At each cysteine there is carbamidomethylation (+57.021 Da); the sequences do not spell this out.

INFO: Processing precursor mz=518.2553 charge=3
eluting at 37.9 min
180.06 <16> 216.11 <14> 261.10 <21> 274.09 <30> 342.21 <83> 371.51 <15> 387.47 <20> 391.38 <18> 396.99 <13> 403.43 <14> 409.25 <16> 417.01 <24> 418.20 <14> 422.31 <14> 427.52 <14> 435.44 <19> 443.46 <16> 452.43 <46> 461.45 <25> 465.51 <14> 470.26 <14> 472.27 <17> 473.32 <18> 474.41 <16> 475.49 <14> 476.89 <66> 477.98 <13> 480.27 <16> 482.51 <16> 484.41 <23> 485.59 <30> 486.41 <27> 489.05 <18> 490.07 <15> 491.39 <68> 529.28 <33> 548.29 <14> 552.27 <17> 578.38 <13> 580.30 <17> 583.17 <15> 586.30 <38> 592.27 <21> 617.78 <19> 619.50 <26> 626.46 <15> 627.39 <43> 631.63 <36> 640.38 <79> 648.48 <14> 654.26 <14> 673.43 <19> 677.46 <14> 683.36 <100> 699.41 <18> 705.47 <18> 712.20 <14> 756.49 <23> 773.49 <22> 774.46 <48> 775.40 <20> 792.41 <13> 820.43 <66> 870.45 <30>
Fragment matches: 274.09 b2, 342.21 y6++, 484.41 y9++ or b10++, 529.28 y4, 586.30 y5 or b6, 592.27 y12++, 640.38 y13++, 683.36 y6, 699.41 b7, 870.45 b9
Leading candidate: LCPGSALGNPGPEQR, very strong
Molecular formula: C64H105N21O22S; Mass error: -1.5 ppm; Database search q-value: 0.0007; Neutral mass: 1551.744 Da

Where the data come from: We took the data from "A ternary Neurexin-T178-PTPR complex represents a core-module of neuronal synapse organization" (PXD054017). Organisms in this study: Mus musculus and Rattus norvegicus. Multi-epitope affinity purifications with many antibodies against synaptic proteins, using solubilized mouse brain membranes, were analysed by label-free MS to map trans-synaptic protein networks; IgG and target-knockout APs serve as negative controls. Knockdown of the tetraspanin T178B in cultured neurons tested its role in the Neurexin-T178-PTPR core module. Sample conditions: material: brain membrane fraction; treatment: affinity purification with anti-PTPRS; method: Orbitrap Elite, CID top10. The peptides result from digestion with trypsin. The technique used to fragment the peptides was CID. Expect fragment mass errors of up to 0.5 m/z.